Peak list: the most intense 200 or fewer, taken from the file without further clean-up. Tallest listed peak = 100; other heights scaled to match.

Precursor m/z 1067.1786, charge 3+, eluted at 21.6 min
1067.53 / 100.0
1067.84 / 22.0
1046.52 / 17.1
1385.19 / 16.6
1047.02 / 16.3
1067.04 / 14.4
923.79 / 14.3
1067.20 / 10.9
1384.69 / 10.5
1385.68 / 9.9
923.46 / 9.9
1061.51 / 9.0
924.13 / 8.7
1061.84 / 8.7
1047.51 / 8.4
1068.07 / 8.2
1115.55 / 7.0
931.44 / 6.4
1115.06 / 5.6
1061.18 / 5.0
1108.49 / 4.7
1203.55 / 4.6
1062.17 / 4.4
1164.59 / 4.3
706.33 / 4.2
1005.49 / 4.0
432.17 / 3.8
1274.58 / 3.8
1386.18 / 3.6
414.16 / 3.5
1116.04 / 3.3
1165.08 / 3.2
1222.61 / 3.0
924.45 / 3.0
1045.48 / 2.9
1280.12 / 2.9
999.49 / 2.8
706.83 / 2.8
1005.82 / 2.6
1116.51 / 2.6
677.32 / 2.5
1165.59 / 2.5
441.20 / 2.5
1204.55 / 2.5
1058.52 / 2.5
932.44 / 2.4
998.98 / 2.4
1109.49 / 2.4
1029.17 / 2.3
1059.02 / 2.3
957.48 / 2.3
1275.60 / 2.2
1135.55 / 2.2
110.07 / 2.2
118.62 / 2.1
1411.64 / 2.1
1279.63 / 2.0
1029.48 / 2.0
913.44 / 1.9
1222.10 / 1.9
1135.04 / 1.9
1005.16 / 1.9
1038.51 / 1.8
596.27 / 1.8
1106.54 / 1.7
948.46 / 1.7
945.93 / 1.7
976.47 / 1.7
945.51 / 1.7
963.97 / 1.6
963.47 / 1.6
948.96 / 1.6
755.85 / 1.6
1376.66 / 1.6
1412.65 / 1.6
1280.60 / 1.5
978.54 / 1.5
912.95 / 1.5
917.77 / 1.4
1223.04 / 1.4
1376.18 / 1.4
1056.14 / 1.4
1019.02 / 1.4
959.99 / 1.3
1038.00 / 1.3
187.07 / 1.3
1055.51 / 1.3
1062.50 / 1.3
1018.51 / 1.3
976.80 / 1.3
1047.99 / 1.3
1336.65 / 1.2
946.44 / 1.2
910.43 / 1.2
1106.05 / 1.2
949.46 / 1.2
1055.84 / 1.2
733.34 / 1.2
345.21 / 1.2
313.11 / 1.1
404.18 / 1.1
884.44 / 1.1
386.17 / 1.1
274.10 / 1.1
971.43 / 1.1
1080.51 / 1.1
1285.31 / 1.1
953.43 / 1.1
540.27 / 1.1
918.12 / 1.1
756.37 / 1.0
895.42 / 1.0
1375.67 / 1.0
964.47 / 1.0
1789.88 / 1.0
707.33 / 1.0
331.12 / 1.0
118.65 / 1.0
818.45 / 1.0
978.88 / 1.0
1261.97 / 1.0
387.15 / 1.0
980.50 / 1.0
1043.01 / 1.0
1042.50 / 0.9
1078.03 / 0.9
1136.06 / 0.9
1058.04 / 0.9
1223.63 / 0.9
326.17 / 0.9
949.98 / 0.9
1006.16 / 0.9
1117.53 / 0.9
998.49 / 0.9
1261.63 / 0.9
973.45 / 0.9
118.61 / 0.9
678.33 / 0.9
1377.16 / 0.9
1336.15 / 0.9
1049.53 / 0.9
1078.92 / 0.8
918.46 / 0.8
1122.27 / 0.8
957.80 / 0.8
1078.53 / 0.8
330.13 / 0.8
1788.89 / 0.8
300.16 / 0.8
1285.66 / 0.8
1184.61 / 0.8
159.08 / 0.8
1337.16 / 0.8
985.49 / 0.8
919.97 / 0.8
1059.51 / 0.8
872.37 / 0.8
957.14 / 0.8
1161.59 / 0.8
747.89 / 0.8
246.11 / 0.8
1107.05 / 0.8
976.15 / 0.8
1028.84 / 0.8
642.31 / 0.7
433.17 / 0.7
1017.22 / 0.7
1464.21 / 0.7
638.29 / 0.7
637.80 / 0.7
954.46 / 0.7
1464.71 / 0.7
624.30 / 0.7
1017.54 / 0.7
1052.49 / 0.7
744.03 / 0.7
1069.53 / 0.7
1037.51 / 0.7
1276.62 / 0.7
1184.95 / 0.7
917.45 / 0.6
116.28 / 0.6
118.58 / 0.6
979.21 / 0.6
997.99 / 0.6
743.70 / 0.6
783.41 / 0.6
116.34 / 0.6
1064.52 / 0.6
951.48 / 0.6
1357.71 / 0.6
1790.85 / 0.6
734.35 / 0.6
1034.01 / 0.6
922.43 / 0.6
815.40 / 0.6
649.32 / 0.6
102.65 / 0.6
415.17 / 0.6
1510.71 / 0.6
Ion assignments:
596.27 → y5
733.34 → y6 +H
931.44 → y8 +PT
1045.48 → y9 +N
1116.51 → y10 +A
1203.55 → y11 +S
1274.58 → y12 +A
637.80 → y12^2
1411.64 → y13 +H
706.33 → y13^2
1510.71 → y14 +V
755.85 → y14^2
884.44 → y17^2 +GTV
912.95 → y18^2 +G
948.46 → y19^2 +A
997.99 → y20^2 +V
1046.52 → y21^2 +P
1115.06 → y22^2 +H
1164.59 → y23^2 +V
1222.10 → y24^2 +D
1279.63 → y25^2 +D
1336.15 → y26^2 +L
1384.69 → y27^2 +P
976.15 → y29^3 +GT
1005.16 → y30^3 +S
1028.84 → y31^3 +A
187.07 → b2 +DA
274.10 → b3 +S
331.12 → b4 +G
432.17 → b5 +T
642.31 → b7 +PL
872.37 → b9 +DD
971.43 → b10 +V
1108.49 → b11 +H
1375.67 → b14 +PVA
1788.89 → b19
963.47 → b20^2 +H
998.98 → b21^2 +A
1042.50 → b22^2 +S
1078.03 → b23^2 +A
1135.04 → b24^2 +N
913.44 → y8-18
1037.51 → y21-18^2
1038.00 → y21-17^2
1106.05 → y22-18^2
313.11 → b4-18
414.16 → b5-18
624.30 → b7-18
953.43 → b10-18
954.46 → b20-18^2
159.08 → a2
246.11 → a3
404.18 → a5
1061.18 → parent-18^3
326.17 → internal PLD
330.13 → internal DDV
441.20 → internal PLDD
540.27 → internal PLDDV
677.32 → internal PLDDVH
110.07 → immonium H
415.17 → b5-18 13C
433.17 → b5 13C
638.29 → y12^2 13C
678.33 → internal PLDDVH 13C
706.83 → y13^2 13C
707.33 → y13^2 13C2
932.44 → y8 13C
963.97 → b20^2 13C
964.47 → b20^2 13C2
976.47 → y29^3 13C
976.80 → y29^3 13C2
998.49 → y20^2 13C
999.49 → b21^2 13C
1005.49 → y30^3 13C
1005.82 → y30^3 13C2
1006.16 → y30^3 13C3
1029.17 → y31^3 13C
1038.51 → y21-17^2 13C
1043.01 → b22^2 13C
1047.02 → y21^2 13C
1047.51 → y21^2 13C2
1061.51 → parent-18^3 13C
1061.84 → parent-18^3 13C2
1062.17 → parent-18^3 13C3
1078.53 → b23^2 13C
1106.54 → y22-18^2 13C
1107.05 → y22-18^2 13C2
1109.49 → b11 13C
1135.55 → b24^2 13C
1136.06 → b24^2 13C2
1204.55 → y11 13C
1222.61 → y24^2 13C
1275.60 → y12 13C
1280.12 → y25^2 13C
1336.65 → y26^2 13C
1337.16 → y26^2 13C2
1385.19 → y27^2 13C
1385.68 → y27^2 13C2
1386.18 → y27^2 13C3
1412.65 → y13 13C
Leading candidate: DASGTPLDDVHPVAGGTVVHASANPTHSNYGR, firm
Calculated monoisotopic mass: 3198.5079 Da | Mass error: +1.9 ppm | Intensity explained: 48% | Cleavages seen: 24 of 31 | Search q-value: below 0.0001

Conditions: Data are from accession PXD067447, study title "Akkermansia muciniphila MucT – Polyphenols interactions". The sample comes from Akkermansia muciniphila ATCC BAA-835. Protease used: trypsin. Mass spectrometer: Orbitrap Exploris 480. Fragmentation method: HCD.